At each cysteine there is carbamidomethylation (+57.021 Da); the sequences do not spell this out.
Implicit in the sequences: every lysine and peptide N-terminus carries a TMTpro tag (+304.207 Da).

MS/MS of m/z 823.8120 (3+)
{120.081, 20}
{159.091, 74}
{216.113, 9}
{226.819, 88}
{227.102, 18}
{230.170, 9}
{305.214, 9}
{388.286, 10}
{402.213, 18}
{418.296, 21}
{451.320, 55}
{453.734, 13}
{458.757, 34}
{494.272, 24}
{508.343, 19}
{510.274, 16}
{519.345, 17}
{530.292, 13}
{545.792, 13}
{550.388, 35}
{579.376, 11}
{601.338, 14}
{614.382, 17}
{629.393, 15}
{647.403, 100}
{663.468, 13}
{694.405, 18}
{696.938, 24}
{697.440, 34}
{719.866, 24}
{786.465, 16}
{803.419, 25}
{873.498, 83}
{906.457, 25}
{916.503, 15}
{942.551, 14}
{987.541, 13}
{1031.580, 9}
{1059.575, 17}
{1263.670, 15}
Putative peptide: SPEANLALTVGGIGVTAYK (probable)
Modifications: only the fixed ones
Share of listed intensity explained: 16%
Backbone bonds with an ion: 7 of 18
Source protein: CUB domain-containing protein (Bd1247, Q6MNK4)
Organism: Bdellovibrio bacteriovorus
Annotation:
* 451.320 = y1
* 614.382 = y2
* 786.465 = y4
* 942.551 = y6
* 803.419 = b5
* 916.503 = b6
* 987.541 = b7
* 305.214 = tag ion

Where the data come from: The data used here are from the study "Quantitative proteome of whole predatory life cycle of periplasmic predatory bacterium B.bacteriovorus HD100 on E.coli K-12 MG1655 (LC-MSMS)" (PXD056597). The sample was prepared from Bdellovibrio bacteriovorus HD100. Experimental condition: strain: HD100 and K-12 MG1655; material: cell pellet; genotype: wild type; medium: Ca/HEPES buffer. Proteins were subjected to digestion with trypsin. The peptides were measured on Orbitrap Fusion Lumos.